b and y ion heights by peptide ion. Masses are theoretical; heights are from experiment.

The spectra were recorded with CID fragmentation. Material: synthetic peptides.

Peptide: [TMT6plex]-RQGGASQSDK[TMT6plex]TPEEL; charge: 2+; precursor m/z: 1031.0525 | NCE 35
386.271	3	b1+
487.240	2	y4+
558.783	3	b9++
628.373	1	b4+
699.410	2	b5+
717.370	1	y11++
737.412	13	b10++
774.391	13	y13++
786.442	3	b6+
787.936	21	b11++
836.463	2	b12++
900.984	47	b13++
914.501	3	b7+
945.545	73	y6+
965.505	31	b14++
1001.533	12	b8+
1060.572	3	y7+
1116.560	100	b9+
1147.604	4	y8+
1362.695	2	y10+
1473.817	2	b10+
1490.754	1	y12+
1547.775	3	y13+
1574.865	2	b11+
1675.834	1	y14+

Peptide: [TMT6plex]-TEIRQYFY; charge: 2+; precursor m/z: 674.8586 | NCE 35
329.150	8	y2+
331.218	7	b1+
365.226	10	b4++
429.256	11	b5++
445.232	1	y6++
460.260	37	b2+
492.213	5	y3+
510.787	21	b6++
573.345	11	b3+
584.322	100	b7++
620.271	4	y4+
729.446	6	b4+
776.373	3	y5+
857.504	3	b5+
889.457	44	y6+
1018.499	8	y7+
1020.568	6	b6+
1167.636	2	b7+

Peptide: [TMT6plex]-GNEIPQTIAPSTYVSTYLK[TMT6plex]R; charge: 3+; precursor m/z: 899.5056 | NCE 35
287.192	2	b1+
401.235	8	b2+
498.806	1	y6++
530.277	61	b3+
532.377	7	y2+
548.340	3	y7++
629.871	2	y8++
643.361	83	b4+
645.461	7	y3+
680.395	3	y9++
723.911	2	y10++
740.414	2	b5+
772.438	56	y11++
808.524	31	y4+
864.498	30	y13++
868.473	15	b6+
909.572	3	y5+
915.022	4	y14++
969.520	11	b7+
979.051	2	y15++
996.604	16	y6+
1027.578	100	y16++
1082.604	13	b8+
1084.120	14	y17++
1095.672	9	y7+
1148.641	1	y18++
1153.641	22	b9+
1205.663	2	y19++
1258.736	5	y8+
1261.699	12	b19++
1359.783	3	y9+
1446.815	3	y10+
1543.868	29	y11+
1614.905	8	y12+
1727.989	1	y13+

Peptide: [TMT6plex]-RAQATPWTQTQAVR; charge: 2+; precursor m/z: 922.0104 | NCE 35
345.224	5	y3+
386.271	23	b1+
457.308	8	b2+
473.283	10	y4+
520.796	5	b7++
543.788	5	y9++
571.319	3	b8++
574.331	8	y5+
585.367	8	b3+
629.831	3	y11++
635.349	15	b9++
656.404	13	b4+
685.873	23	b10++
702.389	10	y6+
729.378	15	y13++
749.902	56	b11++
757.452	28	b5+
785.420	100	b12++
803.437	46	y7+
834.955	72	b13++
854.505	10	b6+
989.516	5	y8+
1040.584	18	b7+
1086.569	79	y9+
1141.632	13	b8+
1187.617	23	y10+
1258.654	23	y11+
1269.690	13	b9+
1370.738	8	b10+
1386.712	15	y12+
1457.750	59	y13+
1498.796	10	b11+
1569.833	10	b12+
1668.902	49	b13+

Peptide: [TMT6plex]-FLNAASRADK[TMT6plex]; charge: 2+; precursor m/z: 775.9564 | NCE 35
376.276	68	y1+
377.239	23	b1+
474.277	6	y7++
490.323	7	b2+
491.303	4	y2+
495.290	6	b7++
530.809	3	b8++
531.299	1	y8++
562.340	9	y3+
587.841	2	y9++
588.322	62	b9++
604.366	9	b3+
675.403	10	b4+
718.441	4	y4+
746.440	24	b5+
805.473	5	y5+
833.472	3	b6+
876.510	8	y6+
947.547	10	y7+
989.573	6	b7+
1060.610	4	b8+
1061.590	13	y8+
1174.674	16	y9+
1175.637	100	b9+

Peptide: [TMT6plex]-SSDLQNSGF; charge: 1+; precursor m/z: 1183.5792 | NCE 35
404.234	4	b2+
519.261	100	b3+
632.345	35	b4+
760.404	70	b5+
867.384	1	y8+
874.447	72	b6+
961.479	60	b7+
1018.500	46	b8+

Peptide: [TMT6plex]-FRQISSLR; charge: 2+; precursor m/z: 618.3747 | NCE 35
175.119	7	y1+
288.203	7	y2+
375.235	7	y3+
377.239	14	b1+
387.745	7	b4++
430.259	7	y7++
431.261	4	b5++
462.267	11	y4+
474.777	21	b6++
531.319	61	b7++
533.340	36	b2+
575.351	29	y5+
661.398	7	b3+
703.410	39	y6+
774.482	7	b4+
859.511	7	y7+
861.514	14	b5+
948.546	14	b6+
1061.630	100	b7+